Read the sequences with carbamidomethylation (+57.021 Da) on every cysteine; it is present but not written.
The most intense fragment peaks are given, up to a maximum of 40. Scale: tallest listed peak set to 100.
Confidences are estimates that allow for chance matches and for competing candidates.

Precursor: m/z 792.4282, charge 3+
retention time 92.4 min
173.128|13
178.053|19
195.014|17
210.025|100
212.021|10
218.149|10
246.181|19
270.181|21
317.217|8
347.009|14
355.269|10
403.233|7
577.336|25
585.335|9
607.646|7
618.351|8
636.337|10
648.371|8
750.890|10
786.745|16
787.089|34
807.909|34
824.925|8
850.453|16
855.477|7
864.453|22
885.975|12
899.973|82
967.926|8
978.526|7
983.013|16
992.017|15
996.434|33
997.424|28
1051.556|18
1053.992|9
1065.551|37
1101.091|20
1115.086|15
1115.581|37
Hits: {"RLQSTSERLAETQNIAPSFVK": "good"}
Modified residues: none; Molecular formula: C102H171N31O34; Calculated mass: 2374.2605 Da; Precursor error: +1.0 ppm; Share of listed intensity explained: 43%; Bond coverage: 8 of 20; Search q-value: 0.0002; Protein: ATP-dependent zinc metalloprotease YME1L1 (YME1L1, Q96TA2); Protein's organism: Homo sapiens; Residues whose order the peaks leave open: R1-E11, T12-Q13, P17-S18
Peak annotations: 899.97 (b16^2), 1065.55 (b19^2), 1115.58 (b20^2+i), 807.91 (b14^2), 577.34 (y5), 864.45 (b15^2), 246.18 (y2), 786.75 (parent-NH3^3), 983.01 (b18-H2O^2), 1115.09 (b20^2), 992.02 (b18^2), 750.89 (b13^2), 636.34 (b11^2), 648.37 (y6)

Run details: Species listed for the study: Homo sapiens and Mus musculus. The proteins underwent trypsin digestion. MS used: Q Exactive.